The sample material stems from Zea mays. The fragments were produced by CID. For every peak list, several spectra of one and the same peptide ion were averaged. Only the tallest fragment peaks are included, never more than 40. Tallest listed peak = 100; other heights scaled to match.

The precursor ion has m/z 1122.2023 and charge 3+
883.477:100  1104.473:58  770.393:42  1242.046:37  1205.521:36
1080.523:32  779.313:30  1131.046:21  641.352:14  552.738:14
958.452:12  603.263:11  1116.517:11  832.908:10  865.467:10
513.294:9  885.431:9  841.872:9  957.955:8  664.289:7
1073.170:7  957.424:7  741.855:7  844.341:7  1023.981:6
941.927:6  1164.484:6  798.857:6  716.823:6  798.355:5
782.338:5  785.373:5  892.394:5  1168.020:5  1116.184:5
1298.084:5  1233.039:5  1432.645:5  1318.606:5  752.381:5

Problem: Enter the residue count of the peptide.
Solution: It has 31 residues.

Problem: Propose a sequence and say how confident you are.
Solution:
#1 AVLSAAQELPGDC(cam)GLSLSYNITPDIDC(cam)DKIE [confident, 99%]

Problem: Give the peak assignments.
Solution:
b6 513.294
y9++ 552.738
y10++ 603.263
b7 641.352
y5 664.289
y12++ 716.823
b8-H2O 752.381
b8 770.393
y6 779.313
y13++ 798.355
y13++ 13C 798.857
y14++ 841.872
b9-H2O 865.467
b9 883.477
y7 892.394
y16++ 941.927
y9 1104.473
precursor-H2O+++ 1116.184
precursor-NH3+++ 1116.517
y10 1205.521
y22-NH3++ 1233.039
y23++ 1298.084
y11 1318.606
y12 1432.645